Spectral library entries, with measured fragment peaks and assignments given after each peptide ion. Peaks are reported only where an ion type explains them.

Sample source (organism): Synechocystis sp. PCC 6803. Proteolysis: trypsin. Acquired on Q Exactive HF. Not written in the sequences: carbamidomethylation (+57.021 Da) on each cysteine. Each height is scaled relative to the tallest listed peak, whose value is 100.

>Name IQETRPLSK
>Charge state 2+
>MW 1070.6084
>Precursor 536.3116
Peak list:
830.474 <100> y7
479.770 <42> y8++
242.150 <36> b2
958.531 <33> y8
471.259 <31> y8-NH3++
701.431 <26> y6
470.764 <24> y8-H2O++
234.145 <16> y2
941.508 <15> y8-NH3
225.123 <12> b2-NH3
147.113 <11> y1
812.464 <11> y7-H2O
838.480 <9> b7
129.102 <9> y1-H2O
628.343 <9> b5
444.282 <8> y4
925.509 <8> b8
258.109 <7> int(QE)
387.201 <5> int(ETR)
Match probability: 99%

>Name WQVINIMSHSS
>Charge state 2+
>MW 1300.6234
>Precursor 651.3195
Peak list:
159.092 <100> W immonium
315.145 <62> b2
987.491 <33> y9
298.119 <19> b2-NH3
888.425 <18> y8
414.213 <16> b3
110.072 <15> H immonium
330.141 <15> y3
757.328 <13> y7-H2O
775.341 <12> y7
417.173 <10> y4
Match probability: 99%